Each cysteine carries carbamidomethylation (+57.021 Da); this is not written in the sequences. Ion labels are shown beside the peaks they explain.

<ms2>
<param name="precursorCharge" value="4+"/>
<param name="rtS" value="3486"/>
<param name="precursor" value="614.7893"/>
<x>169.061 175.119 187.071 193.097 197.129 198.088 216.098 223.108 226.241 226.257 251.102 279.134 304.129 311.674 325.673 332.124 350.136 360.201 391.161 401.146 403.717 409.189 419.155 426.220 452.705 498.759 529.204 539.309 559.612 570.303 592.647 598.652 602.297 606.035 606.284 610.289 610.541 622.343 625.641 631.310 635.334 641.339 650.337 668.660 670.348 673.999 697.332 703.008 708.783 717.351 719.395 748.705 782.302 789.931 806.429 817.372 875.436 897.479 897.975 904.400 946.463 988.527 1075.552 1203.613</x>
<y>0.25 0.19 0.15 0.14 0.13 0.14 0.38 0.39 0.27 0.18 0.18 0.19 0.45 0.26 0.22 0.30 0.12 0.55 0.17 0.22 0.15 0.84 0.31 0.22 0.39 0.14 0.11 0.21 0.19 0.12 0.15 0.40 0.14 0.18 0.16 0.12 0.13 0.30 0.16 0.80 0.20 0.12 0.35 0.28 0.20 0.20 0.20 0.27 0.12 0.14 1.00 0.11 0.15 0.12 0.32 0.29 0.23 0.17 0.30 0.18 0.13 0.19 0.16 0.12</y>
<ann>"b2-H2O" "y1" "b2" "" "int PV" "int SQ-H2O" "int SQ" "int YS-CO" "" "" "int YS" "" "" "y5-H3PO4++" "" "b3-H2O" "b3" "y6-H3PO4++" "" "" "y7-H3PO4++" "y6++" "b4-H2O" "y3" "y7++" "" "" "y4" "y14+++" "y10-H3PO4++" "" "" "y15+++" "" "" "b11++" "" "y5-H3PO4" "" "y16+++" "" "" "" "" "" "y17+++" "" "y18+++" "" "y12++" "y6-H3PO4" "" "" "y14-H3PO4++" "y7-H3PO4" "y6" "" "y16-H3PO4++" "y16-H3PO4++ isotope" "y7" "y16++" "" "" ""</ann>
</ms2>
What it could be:
* EGYSQSQSRPVYGLSPT[Phospho]LNHR (high, 99%)
Formula: C102H159N32O37P; Precursor mass error: -0.0 ppm; Cleavages seen: 13 of 20; Protein: Filaggrin-like protein (PARCL, Q9C7W1); Taxon: Arabidopsis thaliana; Precursor neutral mass: 2455.128 Da

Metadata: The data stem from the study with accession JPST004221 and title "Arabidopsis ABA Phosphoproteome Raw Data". Organism of origin: Arabidopsis thaliana. Recorded for this sample: strain: Col-0; genotype: wild type; material: root; treatment: abscisic acid (ABA); dose: 50 µM; time: 0 min; extract: phosphopeptide enrichment (HAMMOC). Enzymatic digestion was performed using trypsin. For these measurements the instrument was Q Exactive and fragmentation was done by HCD.